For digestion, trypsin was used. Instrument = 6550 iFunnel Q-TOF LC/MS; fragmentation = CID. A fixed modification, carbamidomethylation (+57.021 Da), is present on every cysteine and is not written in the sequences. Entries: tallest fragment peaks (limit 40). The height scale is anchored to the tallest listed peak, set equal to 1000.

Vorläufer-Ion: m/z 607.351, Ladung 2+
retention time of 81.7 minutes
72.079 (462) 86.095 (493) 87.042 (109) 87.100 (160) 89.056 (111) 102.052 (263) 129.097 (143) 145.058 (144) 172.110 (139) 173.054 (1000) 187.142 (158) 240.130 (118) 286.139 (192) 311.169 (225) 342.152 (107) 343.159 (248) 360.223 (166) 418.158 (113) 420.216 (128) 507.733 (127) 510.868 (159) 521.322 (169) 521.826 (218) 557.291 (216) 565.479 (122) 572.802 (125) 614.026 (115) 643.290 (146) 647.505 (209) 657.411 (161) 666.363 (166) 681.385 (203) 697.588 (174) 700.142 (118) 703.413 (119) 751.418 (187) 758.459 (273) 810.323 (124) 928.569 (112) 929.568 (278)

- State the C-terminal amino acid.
  K = lysine.

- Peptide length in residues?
  Number of residues: 10.

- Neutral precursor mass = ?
  The expression (m/z − 1.00728) × 2 evaluates to 1212.687 Da.

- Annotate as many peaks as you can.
  86.095 -> immonium L/I, 173.054 -> b1, 286.139 -> b2, 343.159 -> b3, 521.322 -> y9(2+), 521.826 -> y9(2+) 13C, 557.291 -> b5, 657.411 -> y5, 758.459 -> y6, 928.569 -> y8

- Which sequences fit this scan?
  [+43.0058]-EIGLTFHLLK
Est. probability: 0.90
Also possible: n/a

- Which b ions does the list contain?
  b1, b2, b3 and b5.

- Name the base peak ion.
  What appears at m/z 173.054 is b1, namely the first residue (E), charge 1+.

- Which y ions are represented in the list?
  y5, y6, y8 and y9.